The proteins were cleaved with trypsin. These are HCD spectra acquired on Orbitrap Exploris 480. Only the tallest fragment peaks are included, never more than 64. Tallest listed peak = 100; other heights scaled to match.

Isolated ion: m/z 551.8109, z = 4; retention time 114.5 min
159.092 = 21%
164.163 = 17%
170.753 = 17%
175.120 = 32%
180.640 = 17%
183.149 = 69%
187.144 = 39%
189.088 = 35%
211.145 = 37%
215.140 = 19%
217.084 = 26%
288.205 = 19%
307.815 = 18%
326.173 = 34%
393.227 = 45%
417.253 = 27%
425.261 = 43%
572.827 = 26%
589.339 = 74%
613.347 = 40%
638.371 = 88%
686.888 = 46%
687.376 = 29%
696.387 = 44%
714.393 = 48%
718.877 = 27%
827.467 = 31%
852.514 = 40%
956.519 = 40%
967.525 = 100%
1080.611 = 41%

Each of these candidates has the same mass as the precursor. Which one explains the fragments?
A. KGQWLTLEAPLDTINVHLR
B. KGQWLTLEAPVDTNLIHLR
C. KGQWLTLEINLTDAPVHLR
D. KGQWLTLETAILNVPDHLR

It's A: KGQWLTLEAPLDTINVHLR.

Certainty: 0.99
Fragment ions: 159.092: immonium W; 175.120: y1+; 183.149: int(PL-CO); 187.144: int(LT-CO); 189.088: int(DT-CO); 211.145: int(PL); 215.140: int(LT); 217.084: int(DT); 288.205: y2+; 326.173: int(PLD); 393.227: y10+++; 425.261: y3+; 589.339: y10++; 613.347: b5+; 638.371: y5+; 696.387: b6-H2O+; 714.393: b6+; 718.877: b13-NH3++; 827.467: b7+; 852.514: y7+; 956.519: b8+; 967.525: y8+; 1080.611: y9+